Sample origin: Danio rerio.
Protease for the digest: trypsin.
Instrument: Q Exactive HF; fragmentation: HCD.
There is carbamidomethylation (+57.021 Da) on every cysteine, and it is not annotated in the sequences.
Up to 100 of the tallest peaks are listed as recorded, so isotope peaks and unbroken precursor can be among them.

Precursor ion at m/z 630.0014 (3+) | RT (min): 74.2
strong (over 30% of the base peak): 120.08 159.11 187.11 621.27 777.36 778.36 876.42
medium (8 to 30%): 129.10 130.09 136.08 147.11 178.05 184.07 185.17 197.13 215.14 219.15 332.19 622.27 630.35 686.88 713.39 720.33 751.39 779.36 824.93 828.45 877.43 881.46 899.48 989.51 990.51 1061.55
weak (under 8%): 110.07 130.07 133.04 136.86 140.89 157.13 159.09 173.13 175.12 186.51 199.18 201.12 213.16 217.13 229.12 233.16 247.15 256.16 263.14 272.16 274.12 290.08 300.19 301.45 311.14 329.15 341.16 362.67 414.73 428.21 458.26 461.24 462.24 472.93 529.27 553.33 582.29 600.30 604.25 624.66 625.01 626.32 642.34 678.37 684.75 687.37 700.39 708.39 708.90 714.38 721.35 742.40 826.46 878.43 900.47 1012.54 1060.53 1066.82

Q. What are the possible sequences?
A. SVITGLEQALVGVCEGQK
Posterior probability: 99%

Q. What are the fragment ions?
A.
129.10: y1-H2O
130.09: y1-NH3
133.04: C(cam) immonium
147.11: y1
159.11: a2
185.17: int(VI-CO)
187.11: b2
197.13: int(IT-H2O)
213.16: int(VI)
215.14: int(IT)
272.16: int(ITG)
290.08: int(CE)
300.19: b3
311.14: y5 2+
332.19: y3
458.26: b5
461.24: y4
553.33: b6-H2O
604.25: y5-NH3
621.27: y5
622.27: y5 M+1
700.39: b7
720.33: y6
777.36: y7
778.36: y7 M+1
779.36: y7 M+2
828.45: b8
876.42: y8
877.43: y8 M+1
878.43: y8 M+2
899.48: b9
989.51: y9

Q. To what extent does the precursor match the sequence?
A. Taking 629.9997 as the calculated m/z, the error equals +2.8 ppm.

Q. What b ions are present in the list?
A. b2, b3, b5, b7, b8 and b9.

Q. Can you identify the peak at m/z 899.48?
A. m/z 899.48: b9, the first 9 residues (SVITGLEQA), charge 1+.

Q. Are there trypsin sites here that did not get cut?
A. None present.